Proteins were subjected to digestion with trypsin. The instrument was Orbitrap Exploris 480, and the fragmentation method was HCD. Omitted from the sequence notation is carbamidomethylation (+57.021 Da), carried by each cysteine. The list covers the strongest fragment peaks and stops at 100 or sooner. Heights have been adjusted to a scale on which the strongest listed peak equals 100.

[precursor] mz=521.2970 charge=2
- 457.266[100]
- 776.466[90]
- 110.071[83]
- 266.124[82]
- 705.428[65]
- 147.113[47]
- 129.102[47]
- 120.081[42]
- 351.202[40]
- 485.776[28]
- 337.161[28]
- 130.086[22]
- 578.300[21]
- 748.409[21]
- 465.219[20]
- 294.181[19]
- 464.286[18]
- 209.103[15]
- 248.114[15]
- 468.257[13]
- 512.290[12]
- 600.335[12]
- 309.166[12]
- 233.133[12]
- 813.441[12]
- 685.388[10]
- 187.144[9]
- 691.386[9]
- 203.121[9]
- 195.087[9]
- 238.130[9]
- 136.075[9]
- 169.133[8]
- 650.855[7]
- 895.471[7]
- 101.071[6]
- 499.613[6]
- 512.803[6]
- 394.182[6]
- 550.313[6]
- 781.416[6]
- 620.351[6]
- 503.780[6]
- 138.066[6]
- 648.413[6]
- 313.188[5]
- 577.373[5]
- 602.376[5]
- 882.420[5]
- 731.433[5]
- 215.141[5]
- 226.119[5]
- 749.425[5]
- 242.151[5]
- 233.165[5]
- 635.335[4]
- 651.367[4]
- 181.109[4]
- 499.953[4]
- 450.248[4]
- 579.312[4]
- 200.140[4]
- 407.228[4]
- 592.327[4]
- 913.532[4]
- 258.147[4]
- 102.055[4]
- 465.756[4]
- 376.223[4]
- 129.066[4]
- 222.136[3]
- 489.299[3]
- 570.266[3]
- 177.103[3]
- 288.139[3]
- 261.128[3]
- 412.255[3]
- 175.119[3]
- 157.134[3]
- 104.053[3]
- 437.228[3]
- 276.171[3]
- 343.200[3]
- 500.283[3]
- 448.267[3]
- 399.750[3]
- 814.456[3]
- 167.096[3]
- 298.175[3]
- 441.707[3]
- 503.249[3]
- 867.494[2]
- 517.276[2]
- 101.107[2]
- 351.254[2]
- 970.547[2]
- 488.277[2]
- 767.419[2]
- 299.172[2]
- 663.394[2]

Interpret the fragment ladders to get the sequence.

The precursor m/z of 521.2970 at charge 2+ translates to a neutral mass of 1040.579 Da.

y ladder, starting at 19.018 for water plus a proton, read from the C-terminus:
y1 147.113: +128.095 = K
y2 294.181: +147.068 = F
y3 351.202: +57.021 = G
y4 464.286: +113.084 = L/I
y5 577.373: +113.087 = L/I
y6 648.413: +71.040 = A
y7 705.428: +57.015 = G
y8 776.466: +71.038 = A
y9 913.532: +137.066 = H
y10 970.547: +57.015 = G
Intact peptide (MH+) less the final y ion: 71.04 = A

For the b series, read from the N-terminus and start from a proton (1.007):
b? 129.066: +128.059 = possibly Q, or A + G
b? 266.124: +137.058 = H
b? 337.161: +71.037 = A
b? 394.182: +57.021 = G
b? 465.219: +71.037 = A
b? 578.300: +113.081 = L/I
b? 691.386: +113.086 = L/I
b? 748.409: +57.023 = G
b? 895.471: +147.062 = F
Difference between MH+ less water and the last b ion: 128.11 = K

The matched peptide reads AGHAGAIIGFK and has a calculated mass of 1040.577 Da. Note that the steps do not separate L from I.

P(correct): 0.99
Peak assignments:
y1 +K 147.113
y2 +F 294.181
y3 +G 351.202
y4 +I 464.286
y5 +I 577.373
y6 +A 648.413
y7 +G 705.428
y8 +A 776.466
y9 +H 913.532
y9 2+ 457.266
y10 +G 970.547
y10 2+ 485.776
b2 +AG 129.066
b3 +H 266.124
b4 +A 337.161
b5 +G 394.182
b6 +A 465.219
b7 +I 578.300
b8 +I 691.386
b9 +G 748.409
b10 +F 895.471
y1-H2O 129.102
y1-NH3 130.086
y2-H2O 276.171
b3-H2O 248.114
a2 101.071
a3 238.130
a4 309.166
a6 437.228
a8 663.394
precursor-H2O 2+ 512.290
int. HA-CO 181.109
int. GH 195.087
int. HA 209.103
int. GAI 242.151
int. AGAI 313.188
immonium K 101.107
immonium H 110.071
immonium F 120.081